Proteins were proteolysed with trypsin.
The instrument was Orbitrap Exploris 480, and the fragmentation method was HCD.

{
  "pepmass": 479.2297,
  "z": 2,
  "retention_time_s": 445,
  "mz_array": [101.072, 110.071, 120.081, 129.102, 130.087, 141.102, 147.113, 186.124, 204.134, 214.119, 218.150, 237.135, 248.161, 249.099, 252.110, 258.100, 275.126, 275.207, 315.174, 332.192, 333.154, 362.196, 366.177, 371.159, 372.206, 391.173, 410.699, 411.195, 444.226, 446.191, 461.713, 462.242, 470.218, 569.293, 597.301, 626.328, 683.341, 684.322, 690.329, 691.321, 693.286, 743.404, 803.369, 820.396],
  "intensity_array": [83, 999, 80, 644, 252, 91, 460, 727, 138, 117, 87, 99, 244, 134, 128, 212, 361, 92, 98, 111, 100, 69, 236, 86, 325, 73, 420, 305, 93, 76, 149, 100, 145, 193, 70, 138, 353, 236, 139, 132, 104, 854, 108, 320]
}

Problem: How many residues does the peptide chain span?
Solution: A total of 8 residues.

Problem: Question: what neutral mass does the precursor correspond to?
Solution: In daltons, 956.445, from (m/z − 1.00728) × 2.

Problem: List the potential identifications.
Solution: HHNGYTTK (confidence 99%)

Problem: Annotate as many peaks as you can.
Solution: {"y1": 147.113, "y2": 248.161, "y5": 569.293, "y6": 683.341, "y7": 820.396, "y7++": 410.699, "b2": 275.126, "b4": 446.191, "y1-H2O": 129.102, "y1-NH3": 130.087, "y7-NH3": 803.369, "b3-H2O": 371.159, "internal HN": 252.110, "imm(H)": 110.071}